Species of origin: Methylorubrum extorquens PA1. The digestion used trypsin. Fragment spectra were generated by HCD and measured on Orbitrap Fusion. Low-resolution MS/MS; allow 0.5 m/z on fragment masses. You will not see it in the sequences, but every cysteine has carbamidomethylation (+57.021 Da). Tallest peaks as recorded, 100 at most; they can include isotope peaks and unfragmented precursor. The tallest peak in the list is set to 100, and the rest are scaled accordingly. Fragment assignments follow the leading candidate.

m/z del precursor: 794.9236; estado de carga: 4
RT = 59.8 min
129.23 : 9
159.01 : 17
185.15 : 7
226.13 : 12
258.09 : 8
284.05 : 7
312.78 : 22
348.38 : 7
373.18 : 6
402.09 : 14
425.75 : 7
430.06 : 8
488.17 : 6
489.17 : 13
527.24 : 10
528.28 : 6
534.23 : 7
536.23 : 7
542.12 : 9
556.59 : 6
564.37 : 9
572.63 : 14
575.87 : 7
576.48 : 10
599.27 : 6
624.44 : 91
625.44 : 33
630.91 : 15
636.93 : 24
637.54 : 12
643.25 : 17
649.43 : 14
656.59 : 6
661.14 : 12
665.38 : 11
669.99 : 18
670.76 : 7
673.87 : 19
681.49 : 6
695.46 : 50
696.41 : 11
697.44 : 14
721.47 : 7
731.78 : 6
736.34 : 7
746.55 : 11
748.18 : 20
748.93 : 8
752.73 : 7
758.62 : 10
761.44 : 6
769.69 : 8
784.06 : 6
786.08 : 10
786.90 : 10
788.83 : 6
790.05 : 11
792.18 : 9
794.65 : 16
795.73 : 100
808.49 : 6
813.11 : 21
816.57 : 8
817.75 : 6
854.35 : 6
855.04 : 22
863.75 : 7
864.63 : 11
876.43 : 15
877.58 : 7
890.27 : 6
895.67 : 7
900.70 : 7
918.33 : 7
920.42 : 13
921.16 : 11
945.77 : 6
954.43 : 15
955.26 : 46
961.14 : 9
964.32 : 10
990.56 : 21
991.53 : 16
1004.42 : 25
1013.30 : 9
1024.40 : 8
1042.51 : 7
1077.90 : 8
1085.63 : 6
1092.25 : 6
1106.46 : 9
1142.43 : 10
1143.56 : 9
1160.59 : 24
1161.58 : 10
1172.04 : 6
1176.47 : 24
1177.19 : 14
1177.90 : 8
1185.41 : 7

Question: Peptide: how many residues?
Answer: The peptide is 31 residues long.

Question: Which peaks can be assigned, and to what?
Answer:
373.18 → y3 +TPR
430.06 → y4 +G
527.24 → y5 +P
624.44 → y6 +P
312.78 → y6++
695.46 → y7 +A
348.38 → y7++
808.49 → y8 +I
895.67 → y9 +S
656.59 → b12++
813.11 → b15++ +PSE
863.75 → b16++ +T
1013.30 → b19++ +ISV
1077.90 → b20++ +E
1106.46 → b21++ +G
1185.41 → b23++ +AS
625.44 → y6 isotope
696.41 → y7 isotope

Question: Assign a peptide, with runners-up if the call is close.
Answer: LPQTERPHALPAPSETISVEGASIAPPGTPR, confident, 99%

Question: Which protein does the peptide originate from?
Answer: Putative type I secretion system ATPase (KEC54_15400, A0A1P8QTH4), residues 316 to 346.

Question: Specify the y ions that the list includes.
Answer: y3, y4, y5, y6, y7, y8 and y9.